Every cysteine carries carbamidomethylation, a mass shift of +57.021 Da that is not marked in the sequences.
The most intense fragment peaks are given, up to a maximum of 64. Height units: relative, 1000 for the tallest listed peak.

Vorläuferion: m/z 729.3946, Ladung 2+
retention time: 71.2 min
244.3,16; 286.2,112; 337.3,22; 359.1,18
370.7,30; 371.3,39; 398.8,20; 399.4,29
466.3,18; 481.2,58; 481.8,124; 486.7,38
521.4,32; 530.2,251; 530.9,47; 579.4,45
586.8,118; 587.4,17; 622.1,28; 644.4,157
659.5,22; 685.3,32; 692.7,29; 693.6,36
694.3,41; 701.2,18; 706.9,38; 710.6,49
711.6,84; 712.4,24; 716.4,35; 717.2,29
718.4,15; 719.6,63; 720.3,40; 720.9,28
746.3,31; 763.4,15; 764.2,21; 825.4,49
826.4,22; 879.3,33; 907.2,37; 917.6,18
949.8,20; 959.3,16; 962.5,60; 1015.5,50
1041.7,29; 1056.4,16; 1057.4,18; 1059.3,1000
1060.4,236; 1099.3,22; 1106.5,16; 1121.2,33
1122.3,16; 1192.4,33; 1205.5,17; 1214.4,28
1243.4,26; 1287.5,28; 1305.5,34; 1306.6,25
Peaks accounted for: 337.3: y3 +ALK(+6.02); 466.3: y4 +E; 579.4: y5 +I; 694.3: y6 +D; 825.4: y7 +M; 962.5: y8 +H; 481.8: y8^2; 1059.3: y9 +P; 530.2: y9^2; 586.8: y10^2 +I; 644.4: y11^2 +D; 286.2: b3 +AVD; 399.4: b4 +I; 764.2: b7 +PHM; 879.3: b8 +D; 1192.4: b11 +IEA; 1305.5: b12 +L; 746.3: b7-H2O; 371.3: a4; 826.4: y7 isotope; 1060.4: y9 isotope; 1306.6: b12 isotope
Assignment: AVDIPHMDIEALK(+6.02)
Estimated confidence: 99%
Theoretical neutral mass: 1456.7691 Da
Mass error: +3.8 ppm
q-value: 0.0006
Neutral mass: 1456.775 Da
Residues whose order the peaks leave open: A1-V2

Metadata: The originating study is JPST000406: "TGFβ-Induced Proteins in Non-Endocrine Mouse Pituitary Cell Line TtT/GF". The sample comes from Mus musculus. The protein sample was treated with trypsin for digestion. Measurements were performed with LTQ Orbitrap as the instrument. MS2 resolution: low (0.5 m/z tolerance).